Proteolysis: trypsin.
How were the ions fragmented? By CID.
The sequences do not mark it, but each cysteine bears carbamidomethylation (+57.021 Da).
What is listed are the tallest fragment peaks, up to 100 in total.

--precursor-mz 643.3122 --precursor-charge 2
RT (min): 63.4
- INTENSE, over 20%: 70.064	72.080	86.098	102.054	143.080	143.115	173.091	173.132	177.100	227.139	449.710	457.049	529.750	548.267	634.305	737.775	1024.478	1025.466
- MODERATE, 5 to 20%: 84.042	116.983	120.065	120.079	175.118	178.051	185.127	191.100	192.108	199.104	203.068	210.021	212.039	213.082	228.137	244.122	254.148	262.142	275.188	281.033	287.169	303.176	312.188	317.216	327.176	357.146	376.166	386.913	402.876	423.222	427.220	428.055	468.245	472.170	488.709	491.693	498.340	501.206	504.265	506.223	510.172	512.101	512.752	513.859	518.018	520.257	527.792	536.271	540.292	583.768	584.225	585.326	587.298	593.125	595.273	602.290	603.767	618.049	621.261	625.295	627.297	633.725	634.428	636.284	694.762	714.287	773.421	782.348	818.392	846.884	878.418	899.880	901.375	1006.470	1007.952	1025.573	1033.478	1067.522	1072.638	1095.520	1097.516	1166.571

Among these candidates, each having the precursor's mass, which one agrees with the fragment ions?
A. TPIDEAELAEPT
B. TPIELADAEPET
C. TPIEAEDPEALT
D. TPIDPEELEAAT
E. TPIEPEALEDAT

Option D.

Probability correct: 99%
Labelled peaks:
y1: 120.065
y2: 191.100
y3: 262.142
y5: 504.265
b3: 312.188
b4: 427.220
b7: 782.348
b9: 1024.478
b10: 1095.520
b11: 1166.571
y1-H2O: 102.054
y2-H2O: 173.091
b9-H2O: 1006.470
a10: 1067.522
parent-H2O^2: 634.305
internal PIDP: 423.222
imm. P: 70.064
imm. L/I: 86.098